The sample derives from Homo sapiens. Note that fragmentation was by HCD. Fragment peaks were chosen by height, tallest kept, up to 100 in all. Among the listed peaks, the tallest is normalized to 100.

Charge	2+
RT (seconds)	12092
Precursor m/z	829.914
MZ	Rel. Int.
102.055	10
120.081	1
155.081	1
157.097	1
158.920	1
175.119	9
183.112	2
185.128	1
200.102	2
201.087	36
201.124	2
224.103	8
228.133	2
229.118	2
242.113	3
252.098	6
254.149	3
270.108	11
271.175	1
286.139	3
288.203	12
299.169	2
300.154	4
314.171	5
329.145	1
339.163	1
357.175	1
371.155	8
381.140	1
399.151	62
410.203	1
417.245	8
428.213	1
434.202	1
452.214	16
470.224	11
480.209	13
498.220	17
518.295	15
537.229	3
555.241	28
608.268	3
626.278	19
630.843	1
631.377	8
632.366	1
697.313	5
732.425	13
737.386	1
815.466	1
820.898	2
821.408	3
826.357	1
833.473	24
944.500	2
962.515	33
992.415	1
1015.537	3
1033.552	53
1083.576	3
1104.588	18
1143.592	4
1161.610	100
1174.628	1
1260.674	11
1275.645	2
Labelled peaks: 175.119 -> y1, 288.203 -> y2, 417.245 -> y3, 518.295 -> y4, 631.377 -> y5, 732.425 -> y6, 833.473 -> y7, 962.515 -> y8, 1033.552 -> y9, 1104.588 -> y10, 1161.610 -> y11, 1260.674 -> y12, 630.843 -> y12^2, 270.108 -> b3, 399.151 -> b4, 498.220 -> b5, 555.241 -> b6, 626.278 -> b7, 697.313 -> b8, 826.357 -> b9, 271.175 -> y2-17, 815.466 -> y7-18, 944.500 -> y8-18, 1015.537 -> y9-18, 1143.592 -> y11-18, 252.098 -> b3-18, 381.140 -> b4-18, 480.209 -> b5-18, 537.229 -> b6-18, 608.268 -> b7-18, 242.113 -> a3, 371.155 -> a4, 470.224 -> a5, 821.408 -> precursor-17^2, 157.097 -> int. VG, 200.102 -> int. GAA, 201.087 -> int. AE, 201.124 -> int. EV-28, 228.133 -> int. VGA, 229.118 -> int. EV, 286.139 -> int. EVG, 299.169 -> int. VGAA, 300.154 -> int. AEV, 329.145 -> int. GAAE, 357.175 -> int. AEVG, 102.055 -> imm E
Best match: [Gln->pyro-Glu]-QSAEVGAAETTLTELR
Match confidence: secure, 99%
Mods: cyclisation to pyroglutamate on the N-terminus; Theoretical neutral mass: 1657.8159 Da; Explained intensity: 91%; Bonds covered: 13 of 15; Precursor neutral mass: 1657.813 Da; Order not fixed by the main ion series: Q1-A3